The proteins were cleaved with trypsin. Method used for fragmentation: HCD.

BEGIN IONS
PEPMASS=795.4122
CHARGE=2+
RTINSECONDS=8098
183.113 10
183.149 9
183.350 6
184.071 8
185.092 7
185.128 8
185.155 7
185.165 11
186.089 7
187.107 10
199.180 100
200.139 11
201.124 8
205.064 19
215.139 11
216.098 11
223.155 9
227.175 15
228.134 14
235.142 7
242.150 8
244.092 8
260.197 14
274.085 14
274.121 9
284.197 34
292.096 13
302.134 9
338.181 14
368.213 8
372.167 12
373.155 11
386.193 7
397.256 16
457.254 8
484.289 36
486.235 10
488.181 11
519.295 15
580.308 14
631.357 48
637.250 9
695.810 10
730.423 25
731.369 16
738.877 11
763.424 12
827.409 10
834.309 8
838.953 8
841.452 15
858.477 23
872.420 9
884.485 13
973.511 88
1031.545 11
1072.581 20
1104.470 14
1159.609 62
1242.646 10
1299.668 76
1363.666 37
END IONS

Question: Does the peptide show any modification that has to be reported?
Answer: Yes, list oxidation on M4.

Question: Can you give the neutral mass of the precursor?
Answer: The value is 1588.810 Da, the product of (m/z − 1.00728) and 2.

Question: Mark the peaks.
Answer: 260.197 (y2 +IK); 397.256 (y3 +H); 484.289 (y4 +S); 631.357 (y5 +F); 730.423 (y6 +V); 858.477 (y7 +Q); 973.511 (y8 +D); 1072.581 (y9 +V); 1159.609 (y10 +S); 580.308 (y10(2+)); 1363.666 (y12 +GM[Oxidation]); 738.877 (y13(2+) +I); 227.175 (b2 +LI); 284.197 (b3 +G); 841.452 (y7-NH3); 1242.646 (y11-CH4SO); 1299.668 (y12-CH4SO); 199.180 (a2); 763.424 (prec-CH4SO(2+)); 187.107 (int. SV); 200.139 (int. QV-CO); 205.064 (int. GM[Oxidation]); 216.098 (int. DQ-CO); 228.134 (int. QV); 244.092 (int. DQ); 274.085 (int. GM[Oxidation]S-H2O); 292.096 (int. GM[Oxidation]S); 302.134 (int. SVD); 338.181 (int. SHI); 372.167 (int. FSH)

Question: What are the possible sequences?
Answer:
  LIGM[Oxidation]SVDQVFSHIK [0.90]

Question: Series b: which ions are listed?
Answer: b2 and b3.

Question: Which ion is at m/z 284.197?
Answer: m/z 284.197 is due to b3, that is, the first 3 residues (LIG), charge 1+.

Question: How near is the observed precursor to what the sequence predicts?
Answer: Taking 795.4214 as the calculated m/z, the error equals -11.6 ppm.